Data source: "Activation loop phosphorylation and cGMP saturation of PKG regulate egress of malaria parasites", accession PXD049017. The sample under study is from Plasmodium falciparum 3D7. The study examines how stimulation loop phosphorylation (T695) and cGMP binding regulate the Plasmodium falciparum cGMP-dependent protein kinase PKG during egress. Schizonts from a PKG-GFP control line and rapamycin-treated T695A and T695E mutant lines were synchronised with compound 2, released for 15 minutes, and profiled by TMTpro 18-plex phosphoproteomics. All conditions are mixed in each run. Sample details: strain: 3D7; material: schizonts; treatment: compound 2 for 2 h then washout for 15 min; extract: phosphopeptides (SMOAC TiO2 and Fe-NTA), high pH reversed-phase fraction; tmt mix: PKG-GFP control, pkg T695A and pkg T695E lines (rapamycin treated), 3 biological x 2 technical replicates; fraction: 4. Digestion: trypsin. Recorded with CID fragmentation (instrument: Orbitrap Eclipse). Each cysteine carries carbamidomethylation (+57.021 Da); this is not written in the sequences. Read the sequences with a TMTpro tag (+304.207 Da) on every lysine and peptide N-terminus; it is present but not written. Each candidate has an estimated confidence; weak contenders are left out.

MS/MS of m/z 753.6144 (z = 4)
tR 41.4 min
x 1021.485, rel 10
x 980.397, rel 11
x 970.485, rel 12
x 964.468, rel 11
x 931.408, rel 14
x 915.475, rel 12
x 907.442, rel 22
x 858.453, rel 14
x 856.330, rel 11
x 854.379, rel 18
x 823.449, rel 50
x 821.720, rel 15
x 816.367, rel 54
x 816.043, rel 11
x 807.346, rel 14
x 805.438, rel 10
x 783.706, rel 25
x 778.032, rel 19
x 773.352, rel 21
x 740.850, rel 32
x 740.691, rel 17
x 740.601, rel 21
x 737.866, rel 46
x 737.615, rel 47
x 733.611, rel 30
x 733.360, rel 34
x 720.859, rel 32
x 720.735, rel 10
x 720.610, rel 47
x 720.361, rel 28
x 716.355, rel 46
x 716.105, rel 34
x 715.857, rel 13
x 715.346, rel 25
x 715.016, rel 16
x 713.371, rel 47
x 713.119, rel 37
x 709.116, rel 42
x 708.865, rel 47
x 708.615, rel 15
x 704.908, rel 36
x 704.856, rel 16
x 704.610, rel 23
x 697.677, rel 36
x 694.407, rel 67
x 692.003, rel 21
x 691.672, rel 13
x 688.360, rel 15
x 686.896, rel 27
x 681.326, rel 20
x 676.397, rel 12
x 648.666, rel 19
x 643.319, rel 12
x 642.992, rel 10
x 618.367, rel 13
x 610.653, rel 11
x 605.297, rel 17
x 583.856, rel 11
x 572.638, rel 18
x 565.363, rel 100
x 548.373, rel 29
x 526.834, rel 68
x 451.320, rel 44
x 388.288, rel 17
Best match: SKLDNS(ph)HNNDNNM(ox)EENK
Chance of being right: 99%
Molecular formula: C101[13C]21H199N30[15N]6O47PS | Cleavages seen: 9 of 16 | From protein: Zinc finger protein, putative (PF3D7_1468900, Q8IKE8) | Protein positions: 196-212 | Residues the ladder does not order: S1-D4, S6-D10
Fragment ions:
y1 451.320
y2 565.363
y3 694.407
y4 823.449
y5 970.485
y13++ 980.397
b4++ 526.834
b5++ 583.856
b10++ 907.442
b10+++ 605.297
b11++ 964.468
b12++ 1021.485
b12+++ 681.326
b14+++ 773.352
b15+++ 816.367
b16+++ 854.379
y3-H2O 676.397
y4-H2O 805.438
y13-H3PO4++ 931.408
b6-H3PO4++ 618.367
b7-H3PO4++ 686.896
b10-H3PO4++ 858.453
b11-H3PO4++ 915.475
prec-CH4SO++++ 737.615
prec-CH4SO++++ iso1 737.866